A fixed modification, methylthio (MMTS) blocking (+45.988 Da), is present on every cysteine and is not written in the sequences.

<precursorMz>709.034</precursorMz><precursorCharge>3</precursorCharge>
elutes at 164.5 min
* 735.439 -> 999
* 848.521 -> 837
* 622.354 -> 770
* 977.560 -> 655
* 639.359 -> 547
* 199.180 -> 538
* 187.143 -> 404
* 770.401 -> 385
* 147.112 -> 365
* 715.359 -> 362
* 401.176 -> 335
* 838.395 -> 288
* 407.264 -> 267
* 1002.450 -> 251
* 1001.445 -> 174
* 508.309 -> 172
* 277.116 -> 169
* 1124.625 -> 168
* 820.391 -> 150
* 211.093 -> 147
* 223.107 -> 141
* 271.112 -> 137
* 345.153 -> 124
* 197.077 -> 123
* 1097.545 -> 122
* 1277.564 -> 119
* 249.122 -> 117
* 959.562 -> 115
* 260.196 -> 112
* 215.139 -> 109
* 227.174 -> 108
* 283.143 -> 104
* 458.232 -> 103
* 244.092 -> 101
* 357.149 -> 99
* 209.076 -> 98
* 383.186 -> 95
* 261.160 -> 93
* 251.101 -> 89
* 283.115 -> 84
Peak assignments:
147.112: y1
260.196: y2
407.264: y3
508.309: y4
622.354: y5
735.439: y6
848.521: y7
977.560: y8
1124.625: y9
838.395: b8
1001.445: b9
1277.564: b11
959.562: y8-H2O
820.391: b8-H2O
199.180: internal LL-CO
223.107: internal YS-CO
227.174: internal LL
249.122: internal TF
251.101: internal YS
261.160: internal FL
277.116: internal FE
Best hit: VKDSAYSSYFELLNTFLK
Confidence: very high, 99%
Alternative assignments: n/a
Mods: none
Calculated mass: 2124.0779 Da
Bond coverage: 10 of 17
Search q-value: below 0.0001
Observed mass: 2124.080 Da
Residues whose order the peaks leave open: V1-S8

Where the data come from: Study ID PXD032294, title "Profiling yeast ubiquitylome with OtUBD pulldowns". The sample originates from Saccharomyces cerevisiae. The sample: material: whole cell lysate, affinity pulldown eluate; medium: YPD; time: mid-exponential phase. Digestion: trypsin. What were the spectra measured on? Q Exactive.